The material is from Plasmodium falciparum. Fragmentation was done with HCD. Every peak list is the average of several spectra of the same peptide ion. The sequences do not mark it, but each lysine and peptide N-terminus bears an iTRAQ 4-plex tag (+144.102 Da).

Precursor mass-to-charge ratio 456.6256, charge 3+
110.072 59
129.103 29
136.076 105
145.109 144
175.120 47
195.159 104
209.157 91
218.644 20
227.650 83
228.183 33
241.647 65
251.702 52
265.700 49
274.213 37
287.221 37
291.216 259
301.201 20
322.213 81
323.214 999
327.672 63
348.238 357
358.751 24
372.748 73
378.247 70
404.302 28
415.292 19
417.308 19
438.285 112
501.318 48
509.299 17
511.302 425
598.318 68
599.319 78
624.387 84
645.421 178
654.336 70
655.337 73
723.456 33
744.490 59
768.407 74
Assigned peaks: 291.216 (y1 +K) | 348.238 (y2 +G) | 511.302 (y3 +Y) | 624.387 (y4 +I) | 723.456 (y5 +V) | 417.308 (b1 +K) | 209.157 (b1^2) | 265.700 (b2^2 +L) | 645.421 (b3 +D) | 323.214 (b3^2) | 744.490 (b4 +V) | 372.748 (b4^2) | 136.076 (Imm-Y) | 145.109 (intact tag)
Peptide call: KLDVIYGK (prob. 99%)
Elemental formula: C56[13C]9H110N13[15N]3O15
Intensity explained: 67%
Backbone bonds with an ion: 7 of 7